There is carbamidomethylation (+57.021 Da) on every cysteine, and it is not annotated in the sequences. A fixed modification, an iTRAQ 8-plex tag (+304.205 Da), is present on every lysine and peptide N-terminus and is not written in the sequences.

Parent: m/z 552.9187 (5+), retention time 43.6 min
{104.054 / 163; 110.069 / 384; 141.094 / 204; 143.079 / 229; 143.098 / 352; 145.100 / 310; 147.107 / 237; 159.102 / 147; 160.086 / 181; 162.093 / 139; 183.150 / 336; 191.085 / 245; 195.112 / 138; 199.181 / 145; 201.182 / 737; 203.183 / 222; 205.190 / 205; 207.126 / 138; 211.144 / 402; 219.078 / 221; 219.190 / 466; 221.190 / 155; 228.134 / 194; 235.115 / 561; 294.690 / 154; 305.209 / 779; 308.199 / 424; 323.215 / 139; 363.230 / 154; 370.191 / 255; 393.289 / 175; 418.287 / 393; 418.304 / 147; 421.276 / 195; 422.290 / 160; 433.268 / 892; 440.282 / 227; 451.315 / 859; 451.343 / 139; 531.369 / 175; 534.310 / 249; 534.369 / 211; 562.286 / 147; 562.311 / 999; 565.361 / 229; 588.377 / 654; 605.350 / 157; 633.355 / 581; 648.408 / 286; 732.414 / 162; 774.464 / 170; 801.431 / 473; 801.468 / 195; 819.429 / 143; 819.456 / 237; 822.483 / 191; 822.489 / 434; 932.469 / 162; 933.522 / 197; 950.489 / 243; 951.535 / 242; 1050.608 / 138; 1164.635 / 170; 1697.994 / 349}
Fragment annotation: {"y1 +K": 451.315, "y2 +H": 588.377, "y2^2": 294.690, "y4 +PH": 822.489, "y5 +E": 951.535, "y6 +V": 1050.608, "y7 +N": 1164.635, "y12": 1697.994, "b1 +Q": 433.268, "b2 +E": 562.311, "b3 +A": 633.355, "b4 +V": 732.414, "b5 +S": 819.456, "b6 +M": 950.489, "y5-18": 933.522, "b5-18": 801.431, "b6-18": 932.469, "a2": 534.310, "a3": 605.350, "int IP-28": 183.150, "int SM-28": 191.085, "int PP": 195.112, "int IP": 211.144, "int SM": 219.078, "int LN": 228.134, "int IPPL": 421.276, "int LLNV": 440.282, "int PPLLLN": 648.408, "Imm-M": 104.054, "Imm-H": 110.069, "cleaved tag": 305.209}
Hits:
1) QEAVSMIPPLLLNVEPHHK - 99%
PTMs: only the fixed ones
Elemental formula: C111[13C]14H206N32[15N]2O33S
Explained intensity: 58%
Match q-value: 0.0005
Protein match: RNA cytosine C(5)-methyltransferase NSUN2 (Nsun2, Q1HFZ0)
Protein positions: 161-179
Measured neutral mass: 2759.557 Da
Residues whose order the peaks leave open: P8-L12, P16-H17

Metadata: Sample: Mus musculus. Experimental condition: material: cultured fibroblast cells; time: 24 h treatment; medium: DMEM with 10% fetal bovine serum; mixed in run: normal NIH-3T3 and Ras-transformed NIH-3T3 cells treated with vehicle (DMSO), geldanamycin, PU-H71 or pochoxime A. enzyme=trypsin. Spectra from TripleTOF 5600.